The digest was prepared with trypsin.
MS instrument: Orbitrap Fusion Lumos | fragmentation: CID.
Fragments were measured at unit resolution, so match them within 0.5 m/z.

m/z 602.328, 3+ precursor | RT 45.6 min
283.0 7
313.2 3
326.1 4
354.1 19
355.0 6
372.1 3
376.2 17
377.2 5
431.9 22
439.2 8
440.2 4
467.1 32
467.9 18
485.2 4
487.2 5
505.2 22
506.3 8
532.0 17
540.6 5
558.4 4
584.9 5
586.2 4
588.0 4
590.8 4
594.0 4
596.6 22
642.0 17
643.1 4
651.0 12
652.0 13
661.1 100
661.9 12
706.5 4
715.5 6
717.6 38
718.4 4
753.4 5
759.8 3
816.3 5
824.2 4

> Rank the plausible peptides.
EGGGAIEEEAK[+229.1629]EK[+229.1629]
Confidence in the match: 0.99
Other candidates: none in contention

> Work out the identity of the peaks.
b4-H2O	283.0
b5-H2O	354.1
b5-H2O M+1	355.0
y1	376.2
y1 M+1	377.2
y3²⁺	431.9
b6-H2O or y4²⁺	467.1
b6	485.2
y2-H2O	487.2
y2	505.2
y2 M+1	506.3
y5²⁺	532.0
b11-H2O²⁺	642.0
b11²⁺	651.0
y7-H2O²⁺	652.0
y7²⁺	661.1
b12²⁺	715.5
y8²⁺	717.6